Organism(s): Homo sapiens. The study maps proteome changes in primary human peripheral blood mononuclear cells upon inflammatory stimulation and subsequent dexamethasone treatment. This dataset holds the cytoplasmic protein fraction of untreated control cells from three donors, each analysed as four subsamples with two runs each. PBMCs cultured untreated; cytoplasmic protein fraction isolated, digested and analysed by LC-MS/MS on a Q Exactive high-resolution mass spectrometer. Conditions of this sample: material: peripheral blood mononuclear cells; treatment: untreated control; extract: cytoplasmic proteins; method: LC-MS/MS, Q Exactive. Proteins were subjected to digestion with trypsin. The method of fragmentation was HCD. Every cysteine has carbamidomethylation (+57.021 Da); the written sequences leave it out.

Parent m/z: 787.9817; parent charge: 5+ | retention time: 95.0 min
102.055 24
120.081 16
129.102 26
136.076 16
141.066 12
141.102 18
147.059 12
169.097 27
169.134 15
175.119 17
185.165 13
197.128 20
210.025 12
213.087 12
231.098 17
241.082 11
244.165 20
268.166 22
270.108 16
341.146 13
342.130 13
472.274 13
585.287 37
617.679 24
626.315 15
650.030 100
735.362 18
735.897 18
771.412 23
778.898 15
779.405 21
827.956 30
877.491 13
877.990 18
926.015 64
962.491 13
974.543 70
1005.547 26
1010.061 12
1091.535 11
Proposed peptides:
1) GTEAPAVVTEEEDDDEETAPPVIAPRPDHTKSIYTR, probability 0.90
Modifications: none
Chemical formula: C168H263N45O64
Theoretical neutral mass: 3934.8708 Da
Precursor error: +0.3 ppm
Share of listed intensity explained: 72%
Organism: Homo sapiens
Precursor neutral mass: 3934.872 Da
Residues the ladder does not order: G1-V7, V8-T18, P25-D28, H29-T35
What each peak is:
m/z 175.119: y1
m/z 1005.547: y8
m/z 735.897: y12²⁺
m/z 771.412: y13²⁺
m/z 827.956: y14²⁺
m/z 877.491: y15²⁺
m/z 926.015: y16²⁺
m/z 617.679: y16³⁺
m/z 974.543: y17²⁺
m/z 650.030: y17³⁺
m/z 1010.061: y18²⁺
m/z 626.315: b7
m/z 141.066: b2-H2O
m/z 270.108: b3-H2O
m/z 341.146: b4-H2O
m/z 141.102: internal AP-CO
m/z 169.097: internal AP
m/z 169.134: internal PV-CO
m/z 197.128: internal PV
m/z 213.087: internal PD
m/z 231.098: internal TE
m/z 268.166: internal PAV
m/z 102.055: Imm-E
m/z 136.076: Imm-Y
m/z 877.990: y15²⁺ isotope